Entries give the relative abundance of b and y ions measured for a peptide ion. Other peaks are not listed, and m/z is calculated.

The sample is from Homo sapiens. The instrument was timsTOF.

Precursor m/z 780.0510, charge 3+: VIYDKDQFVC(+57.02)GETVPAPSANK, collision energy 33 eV
m/z = 261.156; y = 39; ann = y2,
m/z = 342.687; y = 91; ann = y7++,
m/z = 392.222; y = 64; ann = y8++,
m/z = 516.278; y = 96; ann = y5,
m/z = 587.315; y = 50; ann = y6,
m/z = 615.793; y = 55; ann = y12++,
m/z = 634.803; y = 34; ann = b10++,
m/z = 663.313; y = 71; ann = b11++,
m/z = 684.367; y = 100; ann = y7,
m/z = 727.835; y = 58; ann = b12++,
m/z = 734.372; y = 35; ann = b6,
m/z = 778.359; y = 86; ann = b13++,
m/z = 783.436; y = 60; ann = y8,
m/z = 827.893; y = 99; ann = b14++,
m/z = 862.430; y = 45; ann = b7,
m/z = 884.484; y = 73; ann = y9,
m/z = 1009.499; y = 22; ann = b8,
m/z = 1063.497; y = 63; ann = y19++,
m/z = 1070.548; y = 65; ann = y11,
m/z = 1108.567; y = 23; ann = b9,
m/z = 1230.578; y = 53; ann = y12,
m/z = 1268.598; y = 46; ann = b10,
m/z = 1325.620; y = 35; ann = b11,
m/z = 1454.662; y = 42; ann = b12

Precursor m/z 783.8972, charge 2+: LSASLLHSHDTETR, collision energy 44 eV
m/z = 201.123; y = 54; ann = b2,
m/z = 272.160; y = 97; ann = b3,
m/z = 276.167; y = 58; ann = y2,
m/z = 359.193; y = 43; ann = b4,
m/z = 472.277; y = 77; ann = b5,
m/z = 506.257; y = 51; ann = y4,
m/z = 621.284; y = 69; ann = y5,
m/z = 722.420; y = 67; ann = b7,
m/z = 758.343; y = 68; ann = y6,
m/z = 809.452; y = 100; ann = b8,
m/z = 845.375; y = 52; ann = y7,
m/z = 946.510; y = 38; ann = b9,
m/z = 982.434; y = 66; ann = y8,
m/z = 1095.518; y = 56; ann = y9,
m/z = 1208.602; y = 26; ann = y10,
m/z = 1295.634; y = 17; ann = y11,
m/z = 1366.671; y = 48; ann = y12

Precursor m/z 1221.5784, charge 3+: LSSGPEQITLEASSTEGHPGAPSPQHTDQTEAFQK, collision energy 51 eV
m/z = 493.277; y = 27; ann = y4,
m/z = 571.272; y = 65; ann = b6,
m/z = 699.331; y = 100; ann = b7,
m/z = 919.937; y = 46; ann = y17++,
m/z = 1016.977; y = 96; ann = y19++,
m/z = 1219.054; y = 71; ann = y23++,
m/z = 1613.755; y = 11; ann = y14

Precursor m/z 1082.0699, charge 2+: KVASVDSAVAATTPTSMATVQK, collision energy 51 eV
m/z = 374.240; y = 64; ann = y3,
m/z = 475.287; y = 67; ann = y4,
m/z = 546.325; y = 95; ann = y5,
m/z = 600.335; y = 24; ann = b6,
m/z = 677.365; y = 59; ann = y6,
m/z = 758.404; y = 94; ann = b8,
m/z = 857.473; y = 100; ann = b9,
m/z = 928.510; y = 32; ann = b10,
m/z = 962.498; y = 69; ann = y9,
m/z = 999.547; y = 80; ann = b11,
m/z = 1063.545; y = 43; ann = y10,
m/z = 1164.593; y = 36; ann = y11,
m/z = 1235.630; y = 16; ann = y12,
m/z = 1405.736; y = 26; ann = y14

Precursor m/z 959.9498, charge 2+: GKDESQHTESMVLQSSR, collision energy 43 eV
m/z = 477.242; y = 100; ann = y4,
m/z = 590.326; y = 42; ann = y5,
m/z = 782.343; y = 60; ann = b7,
m/z = 883.390; y = 82; ann = b8,
m/z = 907.467; y = 37; ann = y8,
m/z = 1137.557; y = 41; ann = y10,
m/z = 1329.574; y = 24; ann = b12

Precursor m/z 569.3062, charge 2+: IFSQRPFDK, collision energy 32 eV
m/z = 409.208; y = 38; ann = y3,
m/z = 506.261; y = 45; ann = y4,
m/z = 632.352; y = 7; ann = b5,
m/z = 662.362; y = 28; ann = y5,
m/z = 790.421; y = 50; ann = y6,
m/z = 876.473; y = 55; ann = b7,
m/z = 877.453; y = 100; ann = y7,
m/z = 991.500; y = 26; ann = b8,
m/z = 1024.521; y = 45; ann = y8

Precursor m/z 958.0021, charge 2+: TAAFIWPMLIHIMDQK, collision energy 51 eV
m/z = 244.129; y = 76; ann = b3,
m/z = 391.198; y = 58; ann = b4,
m/z = 504.282; y = 47; ann = b5,
m/z = 521.239; y = 47; ann = y4,
m/z = 634.323; y = 98; ann = y5,
m/z = 690.361; y = 100; ann = b6,
m/z = 771.382; y = 100; ann = y6,
m/z = 787.414; y = 70; ann = b7,
m/z = 884.466; y = 15; ann = y7,
m/z = 1128.590; y = 26; ann = y9,
m/z = 1225.643; y = 45; ann = y10,
m/z = 1411.723; y = 77; ann = y11

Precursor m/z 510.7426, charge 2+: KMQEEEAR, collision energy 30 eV
m/z = 375.199; y = 89; ann = y3,
m/z = 504.241; y = 37; ann = y4,
m/z = 633.284; y = 58; ann = y5,
m/z = 646.286; y = 40; ann = b5,
m/z = 761.342; y = 81; ann = y6,
m/z = 775.329; y = 65; ann = b6,
m/z = 892.383; y = 100; ann = y7

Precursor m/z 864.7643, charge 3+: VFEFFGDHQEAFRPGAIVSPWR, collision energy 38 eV
m/z = 247.144; y = 21; ann = b2,
m/z = 376.187; y = 56; ann = b3,
m/z = 523.255; y = 43; ann = b4,
m/z = 545.283; y = 49; ann = y4,
m/z = 644.352; y = 54; ann = y5,
m/z = 670.324; y = 31; ann = b5,
m/z = 875.960; y = 54; ann = y15++,
m/z = 933.474; y = 70; ann = y16++,
m/z = 961.985; y = 100; ann = y17++,
m/z = 1035.519; y = 70; ann = y18++,
m/z = 1109.053; y = 61; ann = y19++,
m/z = 1173.574; y = 36; ann = y20++,
m/z = 1247.109; y = 42; ann = y21++

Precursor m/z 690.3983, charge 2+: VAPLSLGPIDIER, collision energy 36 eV
m/z = 381.250; y = 56; ann = b4,
m/z = 417.246; y = 39; ann = y3,
m/z = 468.282; y = 73; ann = b5,
m/z = 532.273; y = 94; ann = y4,
m/z = 638.387; y = 40; ann = b7,
m/z = 742.409; y = 67; ann = y6,
m/z = 799.431; y = 100; ann = y7,
m/z = 912.515; y = 46; ann = y8,
m/z = 999.547; y = 85; ann = y9,
m/z = 1112.631; y = 40; ann = y10,
m/z = 1209.684; y = 45; ann = y11

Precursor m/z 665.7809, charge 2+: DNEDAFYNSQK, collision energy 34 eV
m/z = 230.077; y = 46; ann = b2,
m/z = 359.120; y = 70; ann = b3,
m/z = 362.203; y = 37; ann = y3,
m/z = 474.147; y = 33; ann = b4,
m/z = 476.246; y = 31; ann = y4,
m/z = 639.310; y = 58; ann = y5,
m/z = 692.252; y = 40; ann = b6,
m/z = 786.378; y = 29; ann = y6,
m/z = 857.415; y = 45; ann = y7,
m/z = 972.442; y = 100; ann = y8,
m/z = 1101.485; y = 30; ann = y9